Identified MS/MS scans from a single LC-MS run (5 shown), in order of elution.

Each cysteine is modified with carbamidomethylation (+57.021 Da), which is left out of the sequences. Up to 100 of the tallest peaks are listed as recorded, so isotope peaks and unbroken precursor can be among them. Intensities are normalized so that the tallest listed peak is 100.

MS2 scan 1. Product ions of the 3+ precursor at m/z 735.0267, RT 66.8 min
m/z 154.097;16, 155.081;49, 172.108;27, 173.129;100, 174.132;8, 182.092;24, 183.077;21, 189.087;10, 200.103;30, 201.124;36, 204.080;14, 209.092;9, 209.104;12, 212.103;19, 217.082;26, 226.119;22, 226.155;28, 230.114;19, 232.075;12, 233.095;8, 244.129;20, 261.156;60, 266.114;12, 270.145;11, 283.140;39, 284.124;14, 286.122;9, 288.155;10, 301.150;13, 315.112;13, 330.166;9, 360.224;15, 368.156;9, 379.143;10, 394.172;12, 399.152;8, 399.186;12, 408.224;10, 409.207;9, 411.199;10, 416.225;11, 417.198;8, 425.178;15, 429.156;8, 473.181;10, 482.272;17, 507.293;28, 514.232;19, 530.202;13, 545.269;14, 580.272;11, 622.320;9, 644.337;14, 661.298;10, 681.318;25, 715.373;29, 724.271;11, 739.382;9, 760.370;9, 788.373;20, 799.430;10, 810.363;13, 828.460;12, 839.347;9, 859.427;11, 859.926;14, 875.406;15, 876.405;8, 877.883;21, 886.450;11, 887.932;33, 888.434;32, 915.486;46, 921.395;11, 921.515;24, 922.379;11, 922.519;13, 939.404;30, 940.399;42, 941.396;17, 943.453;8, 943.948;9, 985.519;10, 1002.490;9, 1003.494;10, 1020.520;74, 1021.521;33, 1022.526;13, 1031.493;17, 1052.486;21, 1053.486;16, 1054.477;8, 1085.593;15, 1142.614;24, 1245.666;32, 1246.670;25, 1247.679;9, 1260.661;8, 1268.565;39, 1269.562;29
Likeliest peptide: QATQGPCNTPKPGMLDFVNK (99%)
Peak labels:
m/z 261.156: y2
m/z 360.224: y3
m/z 507.293: y4
m/z 622.320: y5
m/z 1020.520: y9
m/z 1245.666: y11
m/z 859.427: y15 2+
m/z 887.932: y16 2+
m/z 1002.490: y18 2+
m/z 200.103: b2
m/z 301.150: b3
m/z 244.129: y2-NH3
m/z 1003.494: y9-NH3
m/z 943.453: y17-NH3 2+
m/z 182.092: b2-H2O
m/z 183.077: b2-NH3
m/z 283.140: b3-H2O
m/z 284.124: b3-NH3
m/z 411.199: b4-H2O
m/z 839.347: b8-H2O
m/z 940.399: b9-H2O
m/z 172.108: a2
m/z 286.122: internal PGM
m/z 315.112: internal GPC
m/z 429.156: internal GPCN
m/z 473.181: internal PCNT
m/z 514.232: internal PGMLD
m/z 661.298: internal PGMLDF
m/z 859.926: y15 2+ M+1
m/z 888.434: y16 2+ M+1
m/z 941.396: b9-H2O M+1
m/z 943.948: y17-NH3 2+ M+1
m/z 1021.521: y9 M+1
m/z 1022.526: y9 M+2
m/z 1246.670: y11 M+1
m/z 1247.679: y11 M+2

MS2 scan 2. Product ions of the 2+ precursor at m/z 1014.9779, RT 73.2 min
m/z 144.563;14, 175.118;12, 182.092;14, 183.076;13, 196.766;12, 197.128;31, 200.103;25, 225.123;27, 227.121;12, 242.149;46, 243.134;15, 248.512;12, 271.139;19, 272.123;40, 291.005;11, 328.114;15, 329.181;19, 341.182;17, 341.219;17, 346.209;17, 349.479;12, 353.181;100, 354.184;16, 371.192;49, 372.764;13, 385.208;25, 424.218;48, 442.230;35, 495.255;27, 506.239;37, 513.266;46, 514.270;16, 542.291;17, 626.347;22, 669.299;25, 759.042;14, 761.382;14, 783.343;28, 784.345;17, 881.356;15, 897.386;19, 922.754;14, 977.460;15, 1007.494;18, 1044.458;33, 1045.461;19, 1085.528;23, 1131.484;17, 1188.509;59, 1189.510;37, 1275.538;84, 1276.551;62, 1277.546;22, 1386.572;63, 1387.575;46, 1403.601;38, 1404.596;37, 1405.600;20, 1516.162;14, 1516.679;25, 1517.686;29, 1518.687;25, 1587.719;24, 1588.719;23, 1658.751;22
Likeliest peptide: ELQAALQSGSFNNYCQAK (99%)
Peak labels:
m/z 346.209: y3
m/z 506.239: y4
m/z 669.299: y5
m/z 783.343: y6
m/z 897.386: y7
m/z 1044.458: y8
m/z 1131.484: y9
m/z 1188.509: y10
m/z 1275.538: y11
m/z 1403.601: y12
m/z 1587.719: y14
m/z 1658.751: y15
m/z 243.134: b2
m/z 371.192: b3
m/z 442.230: b4
m/z 513.266: b5
m/z 626.347: b6
m/z 329.181: y3-NH3
m/z 1386.572: y12-NH3
m/z 225.123: b2-H2O
m/z 353.181: b3-H2O
m/z 424.218: b4-H2O
m/z 495.255: b5-H2O
m/z 200.103: internal QA
m/z 242.149: internal LQ
m/z 271.139: internal QAA
m/z 354.184: b3-H2O M+1
m/z 514.270: b5 M+1
m/z 784.345: y6 M+1
m/z 1045.461: y8 M+1
m/z 1189.510: y10 M+1
m/z 1276.551: y11 M+1
m/z 1277.546: y11 M+2
m/z 1387.575: y12-NH3 M+1
m/z 1404.596: y12 M+1
m/z 1405.600: y12 M+2
m/z 1588.719: y14 M+1

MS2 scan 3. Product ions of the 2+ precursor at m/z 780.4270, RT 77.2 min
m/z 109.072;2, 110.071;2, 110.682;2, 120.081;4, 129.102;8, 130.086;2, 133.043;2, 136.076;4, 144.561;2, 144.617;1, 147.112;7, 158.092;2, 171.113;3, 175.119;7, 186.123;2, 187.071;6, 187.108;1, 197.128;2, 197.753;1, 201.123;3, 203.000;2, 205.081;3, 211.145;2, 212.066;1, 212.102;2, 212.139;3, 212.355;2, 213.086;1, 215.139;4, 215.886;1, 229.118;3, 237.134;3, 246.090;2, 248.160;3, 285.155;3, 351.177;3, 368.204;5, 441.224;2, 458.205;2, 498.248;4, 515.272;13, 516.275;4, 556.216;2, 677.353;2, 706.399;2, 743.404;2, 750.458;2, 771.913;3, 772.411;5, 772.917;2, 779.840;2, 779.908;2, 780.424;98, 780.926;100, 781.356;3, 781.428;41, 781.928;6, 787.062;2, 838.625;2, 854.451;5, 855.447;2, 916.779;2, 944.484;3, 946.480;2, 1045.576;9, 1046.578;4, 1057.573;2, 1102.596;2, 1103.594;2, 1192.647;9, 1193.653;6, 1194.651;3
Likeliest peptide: GGPRPQLPIEGPWR (90%)
Peak labels:
m/z 175.119: y1
m/z 515.272: y4
m/z 854.451: y7
m/z 1192.647: y10
m/z 212.102: b3
m/z 368.204: b4
m/z 706.399: b7
m/z 1045.576: b10
m/z 1102.596: b11
m/z 158.092: y1-NH3
m/z 441.224: y3-NH3
m/z 498.248: y4-NH3
m/z 743.404: y13-NH3 2+
m/z 351.177: b4-NH3
m/z 771.913: prec-NH3 2+
m/z 780.424: prec 2+
m/z 516.275: y4 M+1
m/z 772.411: prec-NH3 2+ M+1
m/z 772.917: prec-NH3 2+ M+2
m/z 780.926: prec 2+ M+1
m/z 781.428: prec 2+ M+2
m/z 781.928: prec 2+ M+3
m/z 855.447: y7 M+1
m/z 1046.578: b10 M+1
m/z 1103.594: b11 M+1
m/z 1193.653: y10 M+1
m/z 1194.651: y10 M+2

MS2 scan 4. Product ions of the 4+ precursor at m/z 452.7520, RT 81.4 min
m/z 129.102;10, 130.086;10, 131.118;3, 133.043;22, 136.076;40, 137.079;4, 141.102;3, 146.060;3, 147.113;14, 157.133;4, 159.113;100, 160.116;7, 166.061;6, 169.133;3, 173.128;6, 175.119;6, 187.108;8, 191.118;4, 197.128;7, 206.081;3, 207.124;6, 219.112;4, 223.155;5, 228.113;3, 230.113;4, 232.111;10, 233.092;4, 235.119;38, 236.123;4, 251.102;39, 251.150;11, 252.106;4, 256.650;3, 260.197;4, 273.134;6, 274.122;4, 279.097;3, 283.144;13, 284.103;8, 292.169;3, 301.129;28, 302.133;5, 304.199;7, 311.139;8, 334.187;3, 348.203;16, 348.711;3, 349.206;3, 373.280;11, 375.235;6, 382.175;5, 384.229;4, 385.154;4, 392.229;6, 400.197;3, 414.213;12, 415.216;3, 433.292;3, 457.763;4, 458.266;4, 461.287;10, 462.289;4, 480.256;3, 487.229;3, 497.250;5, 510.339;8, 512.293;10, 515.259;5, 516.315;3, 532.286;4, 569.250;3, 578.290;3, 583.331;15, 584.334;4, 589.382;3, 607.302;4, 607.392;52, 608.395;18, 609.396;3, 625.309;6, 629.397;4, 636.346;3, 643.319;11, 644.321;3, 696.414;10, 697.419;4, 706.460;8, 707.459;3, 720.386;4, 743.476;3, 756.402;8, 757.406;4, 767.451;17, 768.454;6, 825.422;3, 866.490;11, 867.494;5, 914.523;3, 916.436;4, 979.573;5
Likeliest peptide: SVYHLTQLCVPHLIK (99%)
Peak labels:
m/z 147.113: y1
m/z 260.197: y2
m/z 373.280: y3
m/z 510.339: y4
m/z 607.392: y5
m/z 304.199: y5 2+
m/z 706.460: y6
m/z 866.490: y7
m/z 979.573: y8
m/z 187.108: b2
m/z 487.229: b4
m/z 129.102: y1-H2O
m/z 130.086: y1-NH3
m/z 159.113: a2
m/z 334.187: internal VPH
m/z 348.203: internal PHL
m/z 400.197: internal VYH
m/z 414.213: internal YHL
m/z 461.287: internal PHLI
m/z 480.256: internal HLTQ
m/z 515.259: internal YHLT
m/z 133.043: immonium C(cam)
m/z 136.076: immonium Y
m/z 137.079: immonium Y M+1
m/z 160.116: a2 M+1
m/z 349.206: internal PHL M+1
m/z 415.216: internal YHL M+1
m/z 462.289: internal PHLI M+1
m/z 608.395: y5 M+1
m/z 609.396: y5 M+2
m/z 707.459: y6 M+1
m/z 867.494: y7 M+1

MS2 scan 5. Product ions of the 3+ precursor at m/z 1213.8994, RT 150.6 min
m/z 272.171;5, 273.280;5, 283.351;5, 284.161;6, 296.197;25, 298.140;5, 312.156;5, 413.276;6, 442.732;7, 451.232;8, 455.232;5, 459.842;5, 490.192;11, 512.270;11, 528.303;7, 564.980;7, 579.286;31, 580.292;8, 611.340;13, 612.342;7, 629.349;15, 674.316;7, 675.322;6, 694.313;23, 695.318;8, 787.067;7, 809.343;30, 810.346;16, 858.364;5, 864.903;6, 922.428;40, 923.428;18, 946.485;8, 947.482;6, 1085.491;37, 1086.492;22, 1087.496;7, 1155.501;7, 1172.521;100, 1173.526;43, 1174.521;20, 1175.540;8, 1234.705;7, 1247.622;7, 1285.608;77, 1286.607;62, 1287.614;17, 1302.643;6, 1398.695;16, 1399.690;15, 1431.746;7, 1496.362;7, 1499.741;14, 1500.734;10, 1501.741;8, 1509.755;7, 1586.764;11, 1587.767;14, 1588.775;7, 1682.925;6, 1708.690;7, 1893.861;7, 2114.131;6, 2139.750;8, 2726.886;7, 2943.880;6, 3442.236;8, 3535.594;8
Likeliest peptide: LTVVDTPGYGDAINSQDCFSTIISYIDDQFER (99%)
Peak labels:
m/z 451.232: y3
m/z 579.286: y4
m/z 694.313: y5
m/z 809.343: y6
m/z 922.428: y7
m/z 1085.491: y8
m/z 1172.521: y9
m/z 1285.608: y10
m/z 1398.695: y11
m/z 1499.741: y12
m/z 1586.764: y13
m/z 1893.861: y15
m/z 413.276: b4
m/z 528.303: b5
m/z 629.349: b6
m/z 946.485: b9
m/z 1302.643: b13
m/z 1155.501: y9-NH3
m/z 296.197: b3-H2O
m/z 611.340: b6-H2O
m/z 490.192: internal PGYGD
m/z 580.292: y4 M+1
m/z 612.342: b6-H2O M+1
m/z 695.318: y5 M+1
m/z 810.346: y6 M+1
m/z 923.428: y7 M+1
m/z 947.482: b9 M+1
m/z 1086.492: y8 M+1
m/z 1087.496: y8 M+2
m/z 1173.526: y9 M+1
m/z 1174.521: y9 M+2
m/z 1286.607: y10 M+1
m/z 1287.614: y10 M+2
m/z 1399.690: y11 M+1
m/z 1500.734: y12 M+1
m/z 1501.741: y12 M+2
m/z 1587.767: y13 M+1
m/z 1588.775: y13 M+2

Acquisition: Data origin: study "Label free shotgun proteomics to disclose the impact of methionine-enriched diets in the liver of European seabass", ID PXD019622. Sample origin: Dicentrarchus labrax. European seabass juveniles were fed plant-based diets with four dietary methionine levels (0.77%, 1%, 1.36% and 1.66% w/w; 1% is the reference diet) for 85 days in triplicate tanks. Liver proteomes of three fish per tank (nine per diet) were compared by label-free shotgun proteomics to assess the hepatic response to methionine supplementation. Recorded for this sample: material: liver; time: 85 days of feeding. The sample was digested using trypsin. Measured on Q Exactive.